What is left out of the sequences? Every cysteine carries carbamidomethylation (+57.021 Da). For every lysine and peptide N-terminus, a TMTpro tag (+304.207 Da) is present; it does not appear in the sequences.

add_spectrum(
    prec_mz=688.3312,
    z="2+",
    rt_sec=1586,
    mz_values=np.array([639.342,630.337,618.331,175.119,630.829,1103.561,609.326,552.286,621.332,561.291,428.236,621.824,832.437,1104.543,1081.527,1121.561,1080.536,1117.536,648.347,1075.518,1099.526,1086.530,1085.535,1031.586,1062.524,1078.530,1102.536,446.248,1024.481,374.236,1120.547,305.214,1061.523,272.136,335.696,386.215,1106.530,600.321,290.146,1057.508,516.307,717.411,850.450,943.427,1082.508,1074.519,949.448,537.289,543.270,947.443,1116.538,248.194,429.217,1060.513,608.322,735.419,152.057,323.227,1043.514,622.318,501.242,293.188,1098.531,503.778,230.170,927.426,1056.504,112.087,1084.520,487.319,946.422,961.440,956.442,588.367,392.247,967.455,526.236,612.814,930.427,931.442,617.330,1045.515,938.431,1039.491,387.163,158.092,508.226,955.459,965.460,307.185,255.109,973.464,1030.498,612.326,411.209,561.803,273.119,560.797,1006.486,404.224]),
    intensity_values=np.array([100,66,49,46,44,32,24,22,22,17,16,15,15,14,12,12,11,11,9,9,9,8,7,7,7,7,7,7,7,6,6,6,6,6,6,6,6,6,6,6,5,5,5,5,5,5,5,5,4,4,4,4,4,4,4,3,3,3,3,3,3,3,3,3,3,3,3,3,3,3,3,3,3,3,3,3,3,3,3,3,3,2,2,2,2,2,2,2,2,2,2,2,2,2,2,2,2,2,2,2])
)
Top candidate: SLT(+79.97)EDRDR
Match probability: 80%
Competing matches: S(+79.97)LTEDRDR, probability 20%
Positional isomers that this scan does not fully resolve.
From protein: Eukaryotic translation initiation factor 4 gamma 1 (EIF4G1, Q04637); Neutral mass: 1374.648 Da
Peak assignments under the best match:
* 175.12 = y1
* 290.15 = y2
* 446.25 = y3
* 392.25 = b1
* 158.09 = y1-NH3
* 272.14 = y2-H2O
* 273.12 = y2-NH3
* 428.24 = y3-H2O
* 429.22 = y3-NH3
* 543.27 = y4-H2O
* 487.32 = b2-H2O
* 588.37 = b3-H3PO4
* 717.41 = b4-H3PO4
* 832.44 = b5-H3PO4
* 1103.56 = b7-H3PO4
* 552.29 = b7-H3PO4^2
* 639.34 = p-H3PO4^2
* 387.16 = internal-DRD
* 112.09 = immonium R-NH3
* 305.21 = cleaved tag

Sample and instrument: Organism(s): Homo sapiens. Conditions of this sample: strain: HEC-50B; material: cells; time: 12 days culture; extract: phosphopeptides (Fe-NTA enrichment); mixed conditions: wild type and MAPK14 knockout, 2D monolayer and 3D spheroid; fraction: 3. The proteins were cleaved with trypsin. These are HCD spectra acquired on Orbitrap Exploris 480.